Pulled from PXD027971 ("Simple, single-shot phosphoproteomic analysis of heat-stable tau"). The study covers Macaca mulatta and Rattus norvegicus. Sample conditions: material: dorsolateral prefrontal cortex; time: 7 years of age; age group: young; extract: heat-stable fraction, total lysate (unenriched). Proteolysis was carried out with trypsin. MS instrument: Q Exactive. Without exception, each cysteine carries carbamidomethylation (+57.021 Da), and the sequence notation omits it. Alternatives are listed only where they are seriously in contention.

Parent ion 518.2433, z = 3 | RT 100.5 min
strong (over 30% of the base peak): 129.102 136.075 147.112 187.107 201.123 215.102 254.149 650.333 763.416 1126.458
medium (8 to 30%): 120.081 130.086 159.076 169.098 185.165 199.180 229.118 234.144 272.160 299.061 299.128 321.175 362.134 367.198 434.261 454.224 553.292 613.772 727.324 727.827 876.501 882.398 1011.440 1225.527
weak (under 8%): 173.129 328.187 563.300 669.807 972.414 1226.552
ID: VDLVDESGYVSGYK + a sodium ion in place of a proton (+21.982 Da) (site open) (probable, 90%)
Fragment ions:
147.112,y1 +K
367.198,y3 +GY
454.224,y4 +S
553.292,y5 +V
1011.440,y9
1126.458,y10 +D
1225.527,y11 +V
669.807,y12++ +L
727.324,y13++ +D
215.102,b2 +VD
328.187,b3 +L
129.102,y1-H2O
130.086,y1-NH3
187.107,a2
136.075,imm(Y)
727.827,y13++ isotope